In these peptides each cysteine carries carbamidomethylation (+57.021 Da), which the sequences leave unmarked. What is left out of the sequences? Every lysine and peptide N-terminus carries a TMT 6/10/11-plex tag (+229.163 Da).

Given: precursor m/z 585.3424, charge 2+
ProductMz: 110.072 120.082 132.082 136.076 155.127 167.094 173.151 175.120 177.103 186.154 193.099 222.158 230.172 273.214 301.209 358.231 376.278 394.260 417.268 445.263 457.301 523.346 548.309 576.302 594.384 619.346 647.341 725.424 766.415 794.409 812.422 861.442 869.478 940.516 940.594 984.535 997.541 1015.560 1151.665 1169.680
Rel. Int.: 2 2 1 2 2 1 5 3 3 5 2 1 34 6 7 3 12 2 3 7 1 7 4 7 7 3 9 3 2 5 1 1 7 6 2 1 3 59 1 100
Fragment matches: 120.08 -> imm. F | 230.17 -> tag ion | 273.21 -> a1 | 301.21 -> b1 | 358.23 -> b2 | 376.28 -> y1 | 417.27 -> a3 | 445.26 -> b3 | 523.35 -> y2 | 548.31 -> a4 | 576.30 -> b4 | 594.38 -> y3 | 619.35 -> a5 | 647.34 -> b5 | 725.42 -> y4 | 766.42 -> a6 | 794.41 -> b6 | 869.48 -> y6 | 1169.68 -> precursor
Putative peptide: AGSMAFK, probability 0.99
PTMs: only the fixed ones
Share of listed intensity explained: 68%
Bond coverage: 6 of 6
Source protein: Elongation factor G (fusA, Q0K611)
Protein's organism: Cupriavidus necator

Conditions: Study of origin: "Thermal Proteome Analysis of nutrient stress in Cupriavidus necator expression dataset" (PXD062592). Sample source (organism): Cupriavidus necator H16. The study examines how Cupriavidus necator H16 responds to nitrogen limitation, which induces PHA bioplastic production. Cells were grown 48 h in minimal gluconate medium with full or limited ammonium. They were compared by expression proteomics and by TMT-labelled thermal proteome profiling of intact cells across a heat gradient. Sample details: strain: H16; material: cells. Protease used: trypsin. These spectra were measured on Q Exactive. Multiply charged fragments may be listed at their singly charged m/z, since the data were charge-deconvoluted.